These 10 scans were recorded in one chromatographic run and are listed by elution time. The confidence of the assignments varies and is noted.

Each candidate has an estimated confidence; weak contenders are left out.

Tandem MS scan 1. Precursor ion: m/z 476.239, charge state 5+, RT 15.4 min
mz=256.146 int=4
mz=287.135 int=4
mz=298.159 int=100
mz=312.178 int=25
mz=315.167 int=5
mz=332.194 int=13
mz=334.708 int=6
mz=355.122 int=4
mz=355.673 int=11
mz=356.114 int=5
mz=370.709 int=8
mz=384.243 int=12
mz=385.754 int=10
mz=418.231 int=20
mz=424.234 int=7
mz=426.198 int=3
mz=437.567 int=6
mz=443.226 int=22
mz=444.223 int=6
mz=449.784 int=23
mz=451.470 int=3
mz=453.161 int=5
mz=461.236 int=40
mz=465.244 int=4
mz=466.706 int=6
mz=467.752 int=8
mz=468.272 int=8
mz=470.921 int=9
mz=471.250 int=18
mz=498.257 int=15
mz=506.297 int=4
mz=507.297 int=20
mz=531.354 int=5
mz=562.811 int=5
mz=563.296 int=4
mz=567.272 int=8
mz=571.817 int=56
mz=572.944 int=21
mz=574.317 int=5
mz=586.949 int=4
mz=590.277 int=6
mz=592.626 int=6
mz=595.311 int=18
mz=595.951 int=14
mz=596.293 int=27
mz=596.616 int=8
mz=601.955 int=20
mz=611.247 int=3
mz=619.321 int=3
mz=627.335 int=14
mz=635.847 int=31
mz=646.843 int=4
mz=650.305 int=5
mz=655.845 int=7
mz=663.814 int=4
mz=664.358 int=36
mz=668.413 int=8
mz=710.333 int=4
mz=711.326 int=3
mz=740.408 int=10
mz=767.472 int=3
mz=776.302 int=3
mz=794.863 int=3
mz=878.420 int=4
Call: KDFATSIDKNTVHGSDSLENAK (confidence 90%)
Fragment ions: 315.17 -> y3-NH3, 332.19 -> y3, 443.23 -> y4-H2O, 444.22 -> b4-H2O, 461.24 -> y4, 572.94 -> b16(3+), 574.32 -> y5, 601.96 -> b17(3+), 650.31 -> b6, 878.42 -> b8

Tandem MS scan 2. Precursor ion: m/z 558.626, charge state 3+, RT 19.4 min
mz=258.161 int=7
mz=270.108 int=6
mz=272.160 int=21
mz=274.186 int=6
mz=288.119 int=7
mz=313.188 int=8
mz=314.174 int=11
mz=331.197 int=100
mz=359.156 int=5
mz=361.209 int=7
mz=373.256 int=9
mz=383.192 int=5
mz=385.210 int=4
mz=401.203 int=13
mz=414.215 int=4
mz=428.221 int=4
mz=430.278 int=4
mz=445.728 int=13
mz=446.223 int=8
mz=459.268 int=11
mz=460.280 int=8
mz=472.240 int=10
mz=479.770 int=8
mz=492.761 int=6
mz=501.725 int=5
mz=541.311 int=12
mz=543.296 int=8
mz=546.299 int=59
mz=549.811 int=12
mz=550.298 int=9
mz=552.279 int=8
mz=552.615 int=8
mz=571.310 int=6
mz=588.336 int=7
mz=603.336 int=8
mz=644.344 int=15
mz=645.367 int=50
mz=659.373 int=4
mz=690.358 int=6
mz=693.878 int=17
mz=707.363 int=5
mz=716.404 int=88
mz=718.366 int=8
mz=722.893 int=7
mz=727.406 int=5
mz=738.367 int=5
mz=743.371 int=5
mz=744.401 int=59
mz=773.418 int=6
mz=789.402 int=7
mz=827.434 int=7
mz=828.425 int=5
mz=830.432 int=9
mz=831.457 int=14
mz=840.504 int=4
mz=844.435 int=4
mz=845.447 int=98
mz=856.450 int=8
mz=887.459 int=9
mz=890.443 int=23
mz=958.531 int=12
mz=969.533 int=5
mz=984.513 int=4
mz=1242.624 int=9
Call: GETVRFPGGGGAQVDVK (confidence 99%)
Fragment ions: 270.11 -> b3-H2O, 288.12 -> b3, 314.17 -> internal VDV, 361.21 -> y3, 460.28 -> y4, 492.76 -> y11(2+), 543.30 -> b5, 571.31 -> y5-NH3, 588.34 -> y5, 644.34 -> y13(2+), 659.37 -> y6, 690.36 -> b6, 693.88 -> y14(2+), 744.40 -> y15(2+), 773.42 -> y8, 830.43 -> y9, 844.44 -> b8, 887.46 -> y10, 984.51 -> y11
Looks chimeric with: SAIEAVSNAVR (2+, m/z 558.80): 272.16 -> b3, 274.19 -> y2, 401.20 -> b4, 459.27 -> y4, 472.24 -> b5, 546.30 -> y5, 645.37 -> y6, 716.40 -> y7, 845.45 -> y8, 958.53 -> y9

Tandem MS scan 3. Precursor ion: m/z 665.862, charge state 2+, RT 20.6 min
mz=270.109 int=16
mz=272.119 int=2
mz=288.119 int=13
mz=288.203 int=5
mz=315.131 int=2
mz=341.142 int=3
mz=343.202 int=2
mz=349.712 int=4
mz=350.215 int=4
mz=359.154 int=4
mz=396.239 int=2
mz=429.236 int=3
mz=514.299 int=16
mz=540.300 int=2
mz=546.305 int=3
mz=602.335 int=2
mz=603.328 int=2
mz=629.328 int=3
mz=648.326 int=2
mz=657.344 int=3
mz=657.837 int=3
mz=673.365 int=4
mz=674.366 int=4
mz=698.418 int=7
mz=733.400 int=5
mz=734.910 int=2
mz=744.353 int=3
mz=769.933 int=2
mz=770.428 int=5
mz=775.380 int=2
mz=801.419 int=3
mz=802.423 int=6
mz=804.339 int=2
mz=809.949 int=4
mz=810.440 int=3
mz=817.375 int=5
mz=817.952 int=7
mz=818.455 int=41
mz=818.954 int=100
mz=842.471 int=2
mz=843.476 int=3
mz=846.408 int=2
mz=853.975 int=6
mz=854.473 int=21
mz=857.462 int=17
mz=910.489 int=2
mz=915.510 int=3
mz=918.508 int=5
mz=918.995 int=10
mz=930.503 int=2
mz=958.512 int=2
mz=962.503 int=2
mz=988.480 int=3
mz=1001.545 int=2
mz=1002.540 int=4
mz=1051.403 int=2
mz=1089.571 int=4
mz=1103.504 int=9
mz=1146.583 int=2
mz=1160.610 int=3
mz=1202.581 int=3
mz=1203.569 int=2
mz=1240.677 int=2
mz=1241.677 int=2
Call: LASTTPAMAVAAAR (confidence 60%)
Fragment ions: 429.24 -> y9(2+), 657.34 -> precursor-NH3(2+), 857.46 -> y9, 958.51 -> y10, 1146.58 -> y12

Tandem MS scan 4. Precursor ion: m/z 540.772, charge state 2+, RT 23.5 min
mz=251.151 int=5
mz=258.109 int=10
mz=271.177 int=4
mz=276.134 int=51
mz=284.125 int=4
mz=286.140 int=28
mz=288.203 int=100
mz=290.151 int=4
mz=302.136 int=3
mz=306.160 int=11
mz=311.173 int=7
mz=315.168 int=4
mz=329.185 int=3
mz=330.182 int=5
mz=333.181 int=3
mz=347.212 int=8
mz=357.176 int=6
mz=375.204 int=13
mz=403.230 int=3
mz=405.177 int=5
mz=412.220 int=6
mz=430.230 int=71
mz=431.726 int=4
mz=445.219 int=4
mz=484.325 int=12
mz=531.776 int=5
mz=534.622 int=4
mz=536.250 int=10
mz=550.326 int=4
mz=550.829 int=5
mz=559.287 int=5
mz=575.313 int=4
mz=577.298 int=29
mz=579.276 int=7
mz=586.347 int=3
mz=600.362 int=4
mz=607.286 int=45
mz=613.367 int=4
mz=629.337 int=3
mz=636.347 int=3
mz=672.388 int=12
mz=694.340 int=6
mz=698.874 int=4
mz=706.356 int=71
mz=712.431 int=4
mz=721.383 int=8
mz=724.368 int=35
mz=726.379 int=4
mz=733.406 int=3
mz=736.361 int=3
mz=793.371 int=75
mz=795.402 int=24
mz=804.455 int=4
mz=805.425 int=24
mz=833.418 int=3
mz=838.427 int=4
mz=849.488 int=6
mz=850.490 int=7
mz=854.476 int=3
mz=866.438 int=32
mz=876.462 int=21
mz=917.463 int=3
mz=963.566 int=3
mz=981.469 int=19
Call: VDAAFFPEGK (confidence 99%)
Fragment ions: 258.11 -> internal DAA, 284.13 -> internal PEG, 286.14 -> b3, 290.15 -> internal AAF, 315.17 -> y3-H2O, 329.19 -> a4, 333.18 -> y3, 357.18 -> b4, 405.18 -> internal DAAF, 412.22 -> y4-H2O, 430.23 -> y4, 559.29 -> y5-H2O, 577.30 -> y5, 706.36 -> y6-H2O, 724.37 -> y6, 795.40 -> y7, 866.44 -> y8, 981.47 -> y9
Looks chimeric with: EFGSVHLHVEPVIR (3+, m/z 540.30): 288.20 -> y2, 484.33 -> y4, 613.37 -> y5, 712.43 -> y6, 849.49 -> y7

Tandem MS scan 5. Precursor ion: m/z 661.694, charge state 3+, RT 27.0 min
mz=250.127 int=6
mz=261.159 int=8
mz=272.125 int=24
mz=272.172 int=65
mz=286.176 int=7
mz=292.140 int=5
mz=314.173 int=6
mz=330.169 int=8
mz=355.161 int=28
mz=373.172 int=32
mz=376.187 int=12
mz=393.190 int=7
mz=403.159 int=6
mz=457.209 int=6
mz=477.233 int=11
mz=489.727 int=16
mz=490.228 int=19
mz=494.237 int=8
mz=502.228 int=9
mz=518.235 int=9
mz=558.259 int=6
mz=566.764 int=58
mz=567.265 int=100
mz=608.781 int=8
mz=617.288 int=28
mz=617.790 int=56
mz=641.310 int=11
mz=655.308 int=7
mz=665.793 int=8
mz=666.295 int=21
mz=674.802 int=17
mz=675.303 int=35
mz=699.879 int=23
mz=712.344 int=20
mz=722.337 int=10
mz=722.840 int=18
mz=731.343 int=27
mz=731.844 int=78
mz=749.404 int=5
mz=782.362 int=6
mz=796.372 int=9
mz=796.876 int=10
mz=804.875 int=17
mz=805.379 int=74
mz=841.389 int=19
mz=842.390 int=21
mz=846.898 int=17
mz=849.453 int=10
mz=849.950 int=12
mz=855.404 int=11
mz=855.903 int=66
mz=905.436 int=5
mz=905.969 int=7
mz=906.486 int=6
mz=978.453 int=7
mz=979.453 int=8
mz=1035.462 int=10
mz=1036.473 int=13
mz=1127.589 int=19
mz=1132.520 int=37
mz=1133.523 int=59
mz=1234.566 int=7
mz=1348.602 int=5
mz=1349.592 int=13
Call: TAIAEVPFGGGKGGIQIDPR (confidence 60%)
Fragment ions: 272.17 -> y2, 286.18 -> b3, 699.88 -> y14(2+), 849.45 -> y17(2+), 849.95 -> y17(2+) isotope
Looks chimeric with: GDVTFLDTPGHEAFTSMR (3+, m/z 660.98): 272.13 -> b3, 373.17 -> b4, 393.19 -> y3, 494.24 -> y4, 641.31 -> y5, 712.34 -> y6, 841.39 -> y7, 978.45 -> y8, 1035.46 -> y9, 1132.52 -> y10, 1348.60 -> y12

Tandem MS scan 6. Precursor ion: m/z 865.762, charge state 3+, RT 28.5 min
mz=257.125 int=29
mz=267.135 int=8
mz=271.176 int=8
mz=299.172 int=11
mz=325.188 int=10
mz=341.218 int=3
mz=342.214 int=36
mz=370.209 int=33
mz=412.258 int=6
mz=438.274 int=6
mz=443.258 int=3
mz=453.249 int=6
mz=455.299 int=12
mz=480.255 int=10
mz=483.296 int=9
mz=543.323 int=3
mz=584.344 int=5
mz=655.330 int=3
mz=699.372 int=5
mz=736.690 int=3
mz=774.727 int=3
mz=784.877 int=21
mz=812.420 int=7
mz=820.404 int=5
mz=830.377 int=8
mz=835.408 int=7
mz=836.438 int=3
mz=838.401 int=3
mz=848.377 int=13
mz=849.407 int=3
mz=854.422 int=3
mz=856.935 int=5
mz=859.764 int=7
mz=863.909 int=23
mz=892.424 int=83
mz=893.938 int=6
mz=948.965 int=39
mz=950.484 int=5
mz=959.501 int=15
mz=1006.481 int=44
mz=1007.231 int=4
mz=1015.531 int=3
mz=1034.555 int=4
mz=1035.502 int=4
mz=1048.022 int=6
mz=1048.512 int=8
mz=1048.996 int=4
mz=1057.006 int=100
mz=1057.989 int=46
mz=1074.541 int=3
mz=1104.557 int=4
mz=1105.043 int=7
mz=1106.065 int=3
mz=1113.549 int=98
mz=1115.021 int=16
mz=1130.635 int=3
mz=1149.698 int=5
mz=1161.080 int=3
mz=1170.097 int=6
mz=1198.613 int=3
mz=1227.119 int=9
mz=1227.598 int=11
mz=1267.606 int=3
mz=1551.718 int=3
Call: AAGGILTDLGGTPYAYDGSELQNRR (confidence 99%)
Fragment ions: 257.13 -> b4, 299.17 -> internal AGGI, 341.22 -> internal GGIL, 342.21 -> a5, 370.21 -> b5, 455.30 -> a6, 480.26 -> y8(2+), 483.30 -> b6, 584.34 -> b7, 699.37 -> b8, 784.88 -> y13(2+), 835.41 -> y14(2+), 859.76 -> precursor-H2O(3+), 863.91 -> y15(2+), 892.42 -> y16(2+), 948.97 -> y17(2+), 959.50 -> y8, 1006.48 -> y18(2+), 1057.01 -> y19(2+), 1074.54 -> y9, 1104.56 -> y20-H2O(2+), 1105.04 -> y20-NH3(2+), 1113.55 -> y20(2+), 1161.08 -> y21-H2O(2+), 1170.10 -> y21(2+), 1198.61 -> y22(2+), 1227.12 -> y23(2+), 1551.72 -> y13-NH3

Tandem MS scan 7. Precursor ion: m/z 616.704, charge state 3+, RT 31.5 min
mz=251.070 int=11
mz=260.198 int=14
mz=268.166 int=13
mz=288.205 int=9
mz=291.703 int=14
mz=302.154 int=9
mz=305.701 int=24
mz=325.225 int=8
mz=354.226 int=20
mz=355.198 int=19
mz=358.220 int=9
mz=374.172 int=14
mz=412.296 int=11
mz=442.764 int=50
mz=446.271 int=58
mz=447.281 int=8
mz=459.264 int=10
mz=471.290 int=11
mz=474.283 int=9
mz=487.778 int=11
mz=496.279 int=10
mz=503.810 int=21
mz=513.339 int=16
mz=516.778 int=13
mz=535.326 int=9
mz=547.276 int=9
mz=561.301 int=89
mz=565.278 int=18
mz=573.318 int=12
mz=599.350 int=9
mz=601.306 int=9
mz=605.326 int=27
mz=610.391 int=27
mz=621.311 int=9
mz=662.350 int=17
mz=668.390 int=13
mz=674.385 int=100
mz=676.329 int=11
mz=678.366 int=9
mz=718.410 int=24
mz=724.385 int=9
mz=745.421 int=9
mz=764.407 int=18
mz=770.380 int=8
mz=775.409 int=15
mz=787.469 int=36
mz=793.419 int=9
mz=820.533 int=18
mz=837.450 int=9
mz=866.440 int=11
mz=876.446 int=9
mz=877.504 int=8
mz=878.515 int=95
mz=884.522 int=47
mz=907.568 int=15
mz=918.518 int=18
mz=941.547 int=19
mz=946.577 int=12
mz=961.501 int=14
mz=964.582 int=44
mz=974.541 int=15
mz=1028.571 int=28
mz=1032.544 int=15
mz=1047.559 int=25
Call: GIIKTPPLSGPILDGITR (confidence 99%)
Fragment ions: 268.17 -> internal GPI, 305.70 -> b6(2+), 354.23 -> b7(2+), 355.20 -> internal PLSG, 412.30 -> b4, 442.76 -> y8(2+), 446.27 -> y4, 474.28 -> b10-NH3(2+), 496.28 -> internal PILDG, 513.34 -> b5, 561.30 -> y5, 610.39 -> b6, 668.39 -> y13(2+), 674.39 -> y6, 787.47 -> y7, 820.53 -> b8, 884.52 -> y8, 907.57 -> b9, 941.55 -> y9, 946.58 -> b10-H2O, 964.58 -> b10, 1028.57 -> y10

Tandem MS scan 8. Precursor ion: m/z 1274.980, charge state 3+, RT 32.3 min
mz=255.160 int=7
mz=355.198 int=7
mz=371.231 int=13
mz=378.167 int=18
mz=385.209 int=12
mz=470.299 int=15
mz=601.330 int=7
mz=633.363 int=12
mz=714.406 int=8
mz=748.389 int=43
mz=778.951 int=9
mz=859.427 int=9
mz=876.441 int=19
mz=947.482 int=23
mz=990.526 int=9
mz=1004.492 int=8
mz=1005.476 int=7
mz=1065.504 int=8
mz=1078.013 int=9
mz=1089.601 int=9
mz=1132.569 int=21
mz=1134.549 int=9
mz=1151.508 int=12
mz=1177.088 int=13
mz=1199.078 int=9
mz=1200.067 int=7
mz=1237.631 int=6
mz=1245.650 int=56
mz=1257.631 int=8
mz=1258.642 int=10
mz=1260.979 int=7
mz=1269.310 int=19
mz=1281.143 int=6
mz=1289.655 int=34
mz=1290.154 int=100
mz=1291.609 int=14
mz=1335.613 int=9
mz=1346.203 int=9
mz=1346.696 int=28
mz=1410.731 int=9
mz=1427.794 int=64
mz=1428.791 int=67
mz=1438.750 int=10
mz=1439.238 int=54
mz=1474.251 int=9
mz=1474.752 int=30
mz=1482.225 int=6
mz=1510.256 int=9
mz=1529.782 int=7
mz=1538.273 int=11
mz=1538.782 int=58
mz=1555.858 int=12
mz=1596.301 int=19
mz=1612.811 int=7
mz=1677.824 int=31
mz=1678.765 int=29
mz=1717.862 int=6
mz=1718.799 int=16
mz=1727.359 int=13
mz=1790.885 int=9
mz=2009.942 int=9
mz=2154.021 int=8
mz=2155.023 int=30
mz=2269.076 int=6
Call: IKEVYDGAAGQLPEGSTYEQMKPQIVEFLTQQPK (confidence 90%)
Fragment ions: 355.20 -> y3-NH3, 371.23 -> b3, 378.17 -> internal VYD, 470.30 -> b4, 601.33 -> y5, 633.36 -> b5, 714.41 -> y6, 748.39 -> b6, 859.43 -> b8-NH3, 876.44 -> b8, 947.48 -> b9, 990.53 -> y8, 1004.49 -> b10, 1089.60 -> y9, 1132.57 -> b11, 1134.55 -> b21(2+), 1245.65 -> b12, 1269.31 -> precursor-NH3(3+), 1281.14 -> y22-NH3(2+), 1289.66 -> y22(2+), 1290.15 -> y22(2+) isotope, 1346.20 -> y23(2+), 1346.70 -> y23(2+) isotope, 1427.79 -> y12, 1428.79 -> y12 isotope, 1438.75 -> y25(2+), 1474.25 -> y26(2+), 1474.75 -> y26(2+) isotope, 1529.78 -> y28-NH3(2+), 1538.27 -> y28(2+), 1555.86 -> y13, 1717.86 -> b31-NH3(2+)

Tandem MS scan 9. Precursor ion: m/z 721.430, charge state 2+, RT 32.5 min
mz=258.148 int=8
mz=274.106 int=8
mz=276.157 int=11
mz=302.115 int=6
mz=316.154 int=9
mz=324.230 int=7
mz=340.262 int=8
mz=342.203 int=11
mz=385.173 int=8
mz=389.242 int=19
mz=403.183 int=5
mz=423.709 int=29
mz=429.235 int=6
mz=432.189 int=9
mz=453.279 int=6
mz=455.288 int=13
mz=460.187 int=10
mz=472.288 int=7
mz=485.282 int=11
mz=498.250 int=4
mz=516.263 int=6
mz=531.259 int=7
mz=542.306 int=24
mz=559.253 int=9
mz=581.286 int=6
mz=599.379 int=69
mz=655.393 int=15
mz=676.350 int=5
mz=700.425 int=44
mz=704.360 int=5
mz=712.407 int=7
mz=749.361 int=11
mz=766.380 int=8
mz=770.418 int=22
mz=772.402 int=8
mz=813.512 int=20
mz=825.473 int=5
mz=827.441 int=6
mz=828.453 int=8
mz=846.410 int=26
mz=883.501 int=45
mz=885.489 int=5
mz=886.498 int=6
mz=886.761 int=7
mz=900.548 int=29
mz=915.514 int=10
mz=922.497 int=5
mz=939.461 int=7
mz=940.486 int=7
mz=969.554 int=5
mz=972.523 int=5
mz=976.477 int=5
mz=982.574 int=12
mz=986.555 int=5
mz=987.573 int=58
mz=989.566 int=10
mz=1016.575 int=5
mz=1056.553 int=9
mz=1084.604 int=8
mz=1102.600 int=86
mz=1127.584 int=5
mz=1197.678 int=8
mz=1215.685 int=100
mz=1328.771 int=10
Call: ILLDSSLTPIIEK (confidence 99%)
Fragment ions: 258.15 -> y2-H2O, 276.16 -> y2, 316.15 -> internal LDS, 324.23 -> internal PII, 340.26 -> b3, 342.20 -> y6-NH3(2+), 389.24 -> y3, 403.18 -> internal LDSS, 429.24 -> internal LLDS, 455.29 -> b4, 485.28 -> y9-H2O(2+), 599.38 -> y5, 700.43 -> y6, 813.51 -> y7, 825.47 -> b8-H2O, 900.55 -> y8, 969.55 -> y9-H2O, 987.57 -> y9, 1084.60 -> y10-H2O, 1102.60 -> y10, 1197.68 -> y11-H2O, 1215.69 -> y11, 1328.77 -> y12

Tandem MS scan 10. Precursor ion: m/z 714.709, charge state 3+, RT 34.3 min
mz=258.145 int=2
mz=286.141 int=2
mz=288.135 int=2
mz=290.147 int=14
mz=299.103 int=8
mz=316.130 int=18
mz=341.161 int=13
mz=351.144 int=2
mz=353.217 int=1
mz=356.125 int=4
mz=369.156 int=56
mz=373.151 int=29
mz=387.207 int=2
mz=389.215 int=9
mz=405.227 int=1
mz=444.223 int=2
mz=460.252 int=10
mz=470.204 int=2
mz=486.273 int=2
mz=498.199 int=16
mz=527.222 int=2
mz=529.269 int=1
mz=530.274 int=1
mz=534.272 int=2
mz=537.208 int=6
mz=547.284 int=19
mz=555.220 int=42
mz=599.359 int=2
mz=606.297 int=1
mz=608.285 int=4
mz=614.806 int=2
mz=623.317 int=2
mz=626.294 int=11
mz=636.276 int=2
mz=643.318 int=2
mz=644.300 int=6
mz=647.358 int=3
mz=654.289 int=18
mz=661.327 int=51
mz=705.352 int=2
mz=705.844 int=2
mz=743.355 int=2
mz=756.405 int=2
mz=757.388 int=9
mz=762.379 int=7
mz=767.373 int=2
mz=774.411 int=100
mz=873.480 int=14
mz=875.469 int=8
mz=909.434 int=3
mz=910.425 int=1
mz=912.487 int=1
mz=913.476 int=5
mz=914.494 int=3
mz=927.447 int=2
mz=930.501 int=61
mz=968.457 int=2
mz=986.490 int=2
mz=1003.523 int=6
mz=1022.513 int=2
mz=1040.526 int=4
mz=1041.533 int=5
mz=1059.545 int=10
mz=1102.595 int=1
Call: VVATQEDPSLVQLDIEVMR (confidence 90%)
Fragment ions: 353.22 -> b4-H2O, 405.23 -> y3, 534.27 -> y4, 647.36 -> y5, 743.36 -> b7, 762.38 -> y6, 875.47 -> y7, 909.43 -> b9-H2O, 910.43 -> b9-NH3, 927.45 -> b9, 986.49 -> y8-NH3, 1003.52 -> y8, 1022.51 -> b10-H2O, 1040.53 -> b10, 1041.53 -> b10 isotope, 1102.60 -> y9

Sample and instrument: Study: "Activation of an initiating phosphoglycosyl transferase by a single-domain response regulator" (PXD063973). Species: Myxococcus xanthus DK 1622. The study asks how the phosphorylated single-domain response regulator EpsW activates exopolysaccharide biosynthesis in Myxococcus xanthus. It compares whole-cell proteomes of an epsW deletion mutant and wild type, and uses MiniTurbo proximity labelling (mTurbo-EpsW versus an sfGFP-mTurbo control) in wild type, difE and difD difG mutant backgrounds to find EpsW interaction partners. Conditions of this sample: strain: DK1622 background; material: cells. The protein sample was treated with trypsin for digestion. Instrument: Orbitrap Exploris 480, HCD.